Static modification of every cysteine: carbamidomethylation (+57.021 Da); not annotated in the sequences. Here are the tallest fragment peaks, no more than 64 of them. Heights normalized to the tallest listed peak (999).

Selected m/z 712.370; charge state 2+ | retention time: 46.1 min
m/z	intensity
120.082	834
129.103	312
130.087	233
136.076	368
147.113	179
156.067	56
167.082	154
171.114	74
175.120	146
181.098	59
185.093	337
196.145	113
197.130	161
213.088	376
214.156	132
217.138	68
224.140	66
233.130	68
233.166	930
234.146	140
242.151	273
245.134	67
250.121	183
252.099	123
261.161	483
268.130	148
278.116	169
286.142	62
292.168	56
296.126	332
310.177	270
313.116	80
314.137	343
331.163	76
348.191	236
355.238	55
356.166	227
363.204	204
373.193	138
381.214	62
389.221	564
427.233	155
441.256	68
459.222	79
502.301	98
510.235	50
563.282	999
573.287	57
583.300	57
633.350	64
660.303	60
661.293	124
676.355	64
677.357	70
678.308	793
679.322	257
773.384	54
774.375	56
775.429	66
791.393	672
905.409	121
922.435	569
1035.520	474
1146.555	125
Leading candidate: FLQLMIDSQNSK (almost certain)
Modified residues: none
Elemental formula: C62H102N16O20S
Monoisotopic mass: 1422.7177 Da
Matched intensity: 63%
Residues the ladder does not order: F1-L2, S8-Q9
Assigned peaks:
120.082	834	imm(F)
129.103	312	y1-H2O
130.087	233	y1-NH3
136.076	368	?
147.113	179	y1
156.067	56	?
167.082	154	?
171.114	74	?
175.120	146	?
181.098	59	?
185.093	337	?
196.145	113	?
197.130	161	?
213.088	376	?
214.156	132	internal LQ-CO
217.138	68	internal LM-CO
224.140	66	?
233.130	68	?
233.166	930	a2
234.146	140	y2
242.151	273	internal LQ
245.134	67	internal LM
250.121	183	?
252.099	123	?
261.161	483	b2
268.130	148	?
278.116	169	?
286.142	62	?
292.168	56	?
296.126	332	?
310.177	270	?
313.116	80	?
314.137	343	?
331.163	76	y3-NH3
348.191	236	y3
355.238	55	internal LQL
356.166	227	?
363.204	204	?
373.193	138	internal QLM
381.214	62	?
389.221	564	b3
427.233	155	?
441.256	68	?
459.222	79	y4-NH3
502.301	98	b4
510.235	50	?
563.282	999	y5
573.287	57	y10-H2O++
583.300	57	?
633.350	64	b5
660.303	60	y6-H2O
661.293	124	?
676.355	64	?
677.357	70	?
678.308	793	y6
679.322	257	?
773.384	54	y7-H2O
774.375	56	?
775.429	66	?
791.393	672	y7
905.409	121	y8-NH3
922.435	569	y8
1035.520	474	y9
1146.555	125	y10-NH3

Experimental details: The biological material was derived from Homo sapiens. MS2 fragmentation method: HCD.